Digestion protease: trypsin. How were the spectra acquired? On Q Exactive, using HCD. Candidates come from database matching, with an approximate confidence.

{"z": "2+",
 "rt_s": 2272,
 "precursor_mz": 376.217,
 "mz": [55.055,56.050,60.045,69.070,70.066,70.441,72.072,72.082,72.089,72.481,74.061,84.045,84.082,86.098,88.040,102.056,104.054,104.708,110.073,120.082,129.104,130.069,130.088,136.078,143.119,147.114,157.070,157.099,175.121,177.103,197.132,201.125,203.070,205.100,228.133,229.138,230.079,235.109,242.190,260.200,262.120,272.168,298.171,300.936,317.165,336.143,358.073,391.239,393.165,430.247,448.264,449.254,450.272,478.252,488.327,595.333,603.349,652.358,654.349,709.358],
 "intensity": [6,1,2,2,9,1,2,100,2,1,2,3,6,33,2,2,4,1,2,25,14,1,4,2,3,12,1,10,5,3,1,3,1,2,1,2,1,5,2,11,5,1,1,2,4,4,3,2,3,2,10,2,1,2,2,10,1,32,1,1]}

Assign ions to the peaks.
y1 +K 147.114, y2 +L 260.200, y3 +M 391.239, y4 +G 448.264, y5 +F 595.333, y5²⁺ 298.171, y6 +G 652.358, b2 +VG 157.099, y1-NH3 130.088, y2-H2O 242.190, a2 129.104, int(GF-CO) 177.103, int(GF) 205.100, int(GFG) 262.120, int(FGM) 336.143, int(GFGM) 393.165, immonium V 72.082, immonium K-NH3 84.082, immonium L/I 86.098, immonium M 104.054, immonium F 120.082

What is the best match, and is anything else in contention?
#1 VGFGMLK: 99%